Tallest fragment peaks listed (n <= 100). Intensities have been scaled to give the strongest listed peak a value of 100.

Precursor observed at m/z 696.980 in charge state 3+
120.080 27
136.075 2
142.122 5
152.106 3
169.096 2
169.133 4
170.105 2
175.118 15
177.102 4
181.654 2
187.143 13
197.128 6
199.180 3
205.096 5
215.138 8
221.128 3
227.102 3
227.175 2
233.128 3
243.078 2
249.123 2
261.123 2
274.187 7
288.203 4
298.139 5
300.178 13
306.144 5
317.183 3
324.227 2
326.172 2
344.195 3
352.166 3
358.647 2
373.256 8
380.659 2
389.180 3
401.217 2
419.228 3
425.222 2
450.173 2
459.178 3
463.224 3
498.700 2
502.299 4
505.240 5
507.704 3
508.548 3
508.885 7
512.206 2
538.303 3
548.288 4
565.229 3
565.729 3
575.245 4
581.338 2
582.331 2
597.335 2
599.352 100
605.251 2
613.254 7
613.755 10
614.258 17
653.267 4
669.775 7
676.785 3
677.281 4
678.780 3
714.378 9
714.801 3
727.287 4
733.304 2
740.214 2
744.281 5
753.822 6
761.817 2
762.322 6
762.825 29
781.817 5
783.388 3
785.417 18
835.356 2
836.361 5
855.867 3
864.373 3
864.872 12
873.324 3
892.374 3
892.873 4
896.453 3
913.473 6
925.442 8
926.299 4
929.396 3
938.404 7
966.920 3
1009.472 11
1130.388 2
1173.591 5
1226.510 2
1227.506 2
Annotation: none
Best match: unidentified
Measured neutral mass: 2087.918 Da

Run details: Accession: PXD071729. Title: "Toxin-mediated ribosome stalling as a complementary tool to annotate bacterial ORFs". The sample under study is from Mycobacterium tuberculosis H37Rv. The sample was digested using trypsin. Analysis was carried out on Orbitrap Eclipse.